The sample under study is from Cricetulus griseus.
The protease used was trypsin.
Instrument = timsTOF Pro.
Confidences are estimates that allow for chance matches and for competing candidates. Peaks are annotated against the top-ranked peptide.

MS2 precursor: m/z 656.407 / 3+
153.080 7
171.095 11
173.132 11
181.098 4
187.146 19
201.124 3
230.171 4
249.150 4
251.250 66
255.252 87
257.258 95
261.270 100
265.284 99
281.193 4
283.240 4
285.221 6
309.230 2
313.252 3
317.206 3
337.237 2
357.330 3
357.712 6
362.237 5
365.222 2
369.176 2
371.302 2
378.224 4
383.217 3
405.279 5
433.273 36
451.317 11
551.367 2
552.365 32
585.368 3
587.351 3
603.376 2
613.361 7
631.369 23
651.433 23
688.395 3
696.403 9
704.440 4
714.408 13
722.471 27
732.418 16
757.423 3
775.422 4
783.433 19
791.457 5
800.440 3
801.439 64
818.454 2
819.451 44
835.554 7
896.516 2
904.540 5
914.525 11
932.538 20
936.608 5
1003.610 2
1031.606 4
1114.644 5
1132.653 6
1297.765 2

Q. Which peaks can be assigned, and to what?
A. 362.237 -> b(1); 405.279 -> a(2); 433.273 -> b(2); 451.317 -> y(1); 552.365 -> y(2); 603.376 -> a(4); 613.361 -> b(4)-H2O; 631.369 -> b(4); 651.433 -> y(3); 714.408 -> b(5)-H2O; 722.471 -> y(4); 732.418 -> b(5); 791.457 -> a(6); 801.439 -> b(6)-H2O; 819.451 -> b(6); 835.554 -> y(5); 904.540 -> a(7); 914.525 -> b(7)-H2O; 932.538 -> b(7); 936.608 -> y(6); 1003.610 -> a(8); 1031.606 -> b(8); 1114.644 -> b(9)-H2O; 1132.653 -> b(9)

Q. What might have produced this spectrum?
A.
1. (tmtpro)-GAPTTSLVTIAVTK(tmtpro)	0.99